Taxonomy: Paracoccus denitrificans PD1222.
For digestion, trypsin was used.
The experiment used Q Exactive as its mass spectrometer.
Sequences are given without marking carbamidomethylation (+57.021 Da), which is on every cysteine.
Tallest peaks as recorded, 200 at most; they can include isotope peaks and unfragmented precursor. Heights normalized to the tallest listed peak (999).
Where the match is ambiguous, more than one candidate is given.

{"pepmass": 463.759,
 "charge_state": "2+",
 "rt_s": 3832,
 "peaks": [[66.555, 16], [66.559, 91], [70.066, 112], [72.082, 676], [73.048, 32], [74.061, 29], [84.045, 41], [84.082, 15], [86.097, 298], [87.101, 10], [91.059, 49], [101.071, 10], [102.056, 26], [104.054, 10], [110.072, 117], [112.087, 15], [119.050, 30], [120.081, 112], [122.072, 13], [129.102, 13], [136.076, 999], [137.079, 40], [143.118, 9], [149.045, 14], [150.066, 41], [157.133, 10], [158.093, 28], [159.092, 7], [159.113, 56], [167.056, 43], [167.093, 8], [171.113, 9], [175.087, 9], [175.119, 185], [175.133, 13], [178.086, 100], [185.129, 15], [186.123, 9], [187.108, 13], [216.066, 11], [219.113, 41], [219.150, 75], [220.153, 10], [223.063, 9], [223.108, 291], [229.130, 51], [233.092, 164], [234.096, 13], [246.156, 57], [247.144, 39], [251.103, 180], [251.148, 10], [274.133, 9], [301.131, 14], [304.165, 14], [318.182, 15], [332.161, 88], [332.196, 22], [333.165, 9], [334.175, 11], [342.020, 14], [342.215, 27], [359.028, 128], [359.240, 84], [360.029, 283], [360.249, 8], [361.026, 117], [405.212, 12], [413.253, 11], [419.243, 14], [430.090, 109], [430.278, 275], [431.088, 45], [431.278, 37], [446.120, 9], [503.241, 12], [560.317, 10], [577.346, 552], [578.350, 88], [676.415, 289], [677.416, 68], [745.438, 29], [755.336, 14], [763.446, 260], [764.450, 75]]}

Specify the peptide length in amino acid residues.
8 residues.

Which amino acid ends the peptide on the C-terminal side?
Arginine [R].

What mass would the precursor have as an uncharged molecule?
925.503 Da, obtained as 2 × (m/z − 1.00728).

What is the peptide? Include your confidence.
YSVFAIAR - very strong, 99%

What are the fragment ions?
* 175.12 = y1
* 246.16 = y2
* 359.24 = y3
* 430.28 = y4
* 577.35 = y5
* 676.42 = y6
* 763.45 = y7
* 251.10 = b2
* 158.09 = y1-17
* 229.13 = y2-17
* 342.22 = y3-17
* 413.25 = y4-17
* 560.32 = y5-17
* 745.44 = y7-18
* 233.09 = b2-18
* 332.16 = b3-18
* 223.11 = a2
* 157.13 = int AI-28
* 159.11 = int SV-28
* 185.13 = int AI
* 187.11 = int SV
* 219.11 = int FA
* 219.15 = int VF-28
* 247.14 = int VF
* 318.18 = int VFA
* 332.20 = int FAI
* 334.18 = int SVF
* 405.21 = int SVFA
* 72.08 = V immonium
* 86.10 = L/I immonium
* 112.09 = R-17 immonium
* 120.08 = F immonium
* 136.08 = Y immonium
* 87.10 = L/I immonium M+1
* 137.08 = Y immonium M+1
* 220.15 = int VF-28 M+1
* 234.10 = b2-18 M+1
* 333.17 = b3-18 M+1
* 431.28 = y4 M+1
* 578.35 = y5 M+1
* 677.42 = y6 M+1
* 764.45 = y7 M+1

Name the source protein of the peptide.
Sarcosine oxidase subunit beta (Pden_0512, A1AZD0), residues 12 to 19.